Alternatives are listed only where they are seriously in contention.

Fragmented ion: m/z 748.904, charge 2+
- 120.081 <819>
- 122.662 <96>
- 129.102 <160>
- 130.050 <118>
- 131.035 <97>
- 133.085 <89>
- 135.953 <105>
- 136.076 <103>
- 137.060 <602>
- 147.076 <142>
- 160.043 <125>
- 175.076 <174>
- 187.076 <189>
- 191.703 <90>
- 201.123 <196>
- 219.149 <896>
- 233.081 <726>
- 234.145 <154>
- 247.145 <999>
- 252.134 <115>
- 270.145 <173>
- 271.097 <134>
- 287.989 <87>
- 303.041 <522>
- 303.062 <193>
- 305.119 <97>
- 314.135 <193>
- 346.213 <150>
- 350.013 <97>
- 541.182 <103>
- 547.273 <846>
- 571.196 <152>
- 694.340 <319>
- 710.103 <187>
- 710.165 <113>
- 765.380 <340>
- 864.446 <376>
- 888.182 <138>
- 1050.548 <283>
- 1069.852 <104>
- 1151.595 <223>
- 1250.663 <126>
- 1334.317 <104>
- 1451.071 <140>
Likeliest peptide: FVVTSVVAFPTDSK, 99%
Formula: C70H109N15O21
Calculated mass: 1495.7922 Da
Explained intensity: 54%
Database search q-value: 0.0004
Protein match: Suppressor of tumorigenicity 14 protein (ST14, Q9Y5Y6)
Neutral mass: 1495.793 Da
Termini: one end was not made by the enzyme
Residues whose order the peaks leave open: F1-V2, S5-V6, P10-D12, S13-K14
Annotated peaks:
  247.145 b2
  219.149 a2
  547.273 y5
  120.081 Imm-F
  864.446 y8
  765.380 y7
  694.340 y6
  1050.548 y10
  1151.595 y11
  201.123 internal VT
  314.135 internal PTD
  129.102 y1-H2O
  234.145 y2
  346.213 b3
  1250.663 y12

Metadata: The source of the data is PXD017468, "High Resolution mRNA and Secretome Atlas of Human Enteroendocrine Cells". The material is from Homo sapiens. Human gut organoids were induced to form enteroendocrine cells by transient NEUROG3 expression to map the hormones and peptides these cells secrete. Conditioned media from forskolin-stimulated organoids were split by a 10 kDa filter, and the endogenous peptide filtrate was analysed by LC-MS. Ileal enteroendocrine organoid secretomes are compared with control organoids in triplicate. Sample details: material: organoid conditioned medium; treatment: forskolin; dose: 10 µM; time: 24 h secretion after 5 days differentiation; extract: 10 kDa filtrate, endogenous peptides. Proteolytic enzyme: trypsin. Spectra were recorded on Q Exactive HF using HCD fragmentation.